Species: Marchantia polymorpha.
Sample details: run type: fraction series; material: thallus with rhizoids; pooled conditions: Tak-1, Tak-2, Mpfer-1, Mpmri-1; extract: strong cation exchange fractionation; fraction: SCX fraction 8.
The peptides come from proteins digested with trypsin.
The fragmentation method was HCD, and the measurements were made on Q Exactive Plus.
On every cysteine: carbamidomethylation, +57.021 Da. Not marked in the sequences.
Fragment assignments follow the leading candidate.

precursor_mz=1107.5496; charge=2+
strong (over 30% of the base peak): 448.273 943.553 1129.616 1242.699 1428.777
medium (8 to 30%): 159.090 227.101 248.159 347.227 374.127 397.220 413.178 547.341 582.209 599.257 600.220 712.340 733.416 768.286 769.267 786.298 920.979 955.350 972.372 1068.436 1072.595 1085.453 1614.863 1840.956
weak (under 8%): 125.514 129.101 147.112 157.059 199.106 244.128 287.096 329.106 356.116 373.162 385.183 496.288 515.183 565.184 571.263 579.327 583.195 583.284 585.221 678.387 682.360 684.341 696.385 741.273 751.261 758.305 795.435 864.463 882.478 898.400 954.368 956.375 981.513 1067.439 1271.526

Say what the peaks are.
y1 +K = 147.112; y2 +T = 248.159; y3 +V = 347.227; y4 +T = 448.273; y5 +V = 547.341; y6 +W = 733.416; y8 +PL = 943.553; y9 +E = 1072.595; y10 +G = 1129.616; y11 +L = 1242.699; y12 +W = 1428.777; y13 +W = 1614.863; y15 +PE = 1840.956; y15^2 = 920.979; b3 +GDN = 287.096; b4 +S = 374.127; b6 +PE = 600.220; b7 +W = 786.298; b8 +W = 972.372; b9 +L = 1085.453; b11 +GE = 1271.526; y1-18 = 129.101; b4-18 = 356.116; b6-18 = 582.209; b6-17 = 583.195; b7-18 = 768.286; b7-17 = 769.267; b8-18 = 954.368; b8-17 = 955.350; b9-17 = 1068.436; a7 = 758.305; PE-28 internal = 199.106; PE internal = 227.101; WW internal = 373.162; PLW internal = 397.220; PEW internal = 413.178; PLWV internal = 496.288; PEWW internal = 599.257; PEWWL internal = 712.340; W immonium = 159.090

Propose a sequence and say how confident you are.
- GDNSPEWWLGEPLWVTVTK: confident, 99%

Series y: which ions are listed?
y1, y2, y3, y4, y5, y6, y8, y9, y10, y11, y12, y13 and y15.

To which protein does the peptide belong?
Uncharacterized protein (AXG93_3841s1040, A0A176VZG1), residues 151 to 169; it is shared, with other genes numbering 1.